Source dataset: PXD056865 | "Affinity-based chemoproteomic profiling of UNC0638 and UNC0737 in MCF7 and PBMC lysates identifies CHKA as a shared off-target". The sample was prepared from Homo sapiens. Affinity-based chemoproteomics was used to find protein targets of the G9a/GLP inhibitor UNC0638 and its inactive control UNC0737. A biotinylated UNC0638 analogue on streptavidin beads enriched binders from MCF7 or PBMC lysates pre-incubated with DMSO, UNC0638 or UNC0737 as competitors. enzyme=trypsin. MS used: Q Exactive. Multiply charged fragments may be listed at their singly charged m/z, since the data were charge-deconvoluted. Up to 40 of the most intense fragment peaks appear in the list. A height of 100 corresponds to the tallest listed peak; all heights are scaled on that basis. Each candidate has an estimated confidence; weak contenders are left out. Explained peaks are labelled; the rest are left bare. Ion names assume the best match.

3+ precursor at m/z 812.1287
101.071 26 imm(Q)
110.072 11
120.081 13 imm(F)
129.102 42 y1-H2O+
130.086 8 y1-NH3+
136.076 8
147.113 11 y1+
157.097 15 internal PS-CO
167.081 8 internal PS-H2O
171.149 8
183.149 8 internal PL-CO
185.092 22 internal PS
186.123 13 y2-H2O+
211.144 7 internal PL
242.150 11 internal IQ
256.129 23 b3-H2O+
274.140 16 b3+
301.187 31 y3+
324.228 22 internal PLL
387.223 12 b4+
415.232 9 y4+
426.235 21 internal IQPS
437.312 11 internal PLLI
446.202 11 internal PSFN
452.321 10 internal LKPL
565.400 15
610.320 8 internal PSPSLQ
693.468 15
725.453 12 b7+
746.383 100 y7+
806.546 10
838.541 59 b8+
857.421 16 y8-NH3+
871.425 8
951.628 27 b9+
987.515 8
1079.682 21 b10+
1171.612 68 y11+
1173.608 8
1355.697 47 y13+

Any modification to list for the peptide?
No, there is none to report.

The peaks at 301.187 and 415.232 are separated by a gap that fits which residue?
Gap of 114.045 observed, consistent with residue mass 114.043 for asparagine (N).

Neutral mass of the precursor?
2433.364 Da = 3 × (m/z − 1.00728).

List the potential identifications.
SSVLKPLLIQPSPSLQPSFNPGK
Chance of being right: 0.99

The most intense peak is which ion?
m/z: 746.383 | Ion: y7+ | Description: the last 7 residues (PSFNPGK), charge 1+

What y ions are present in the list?
y1, y3, y4, y7, y11 and y13.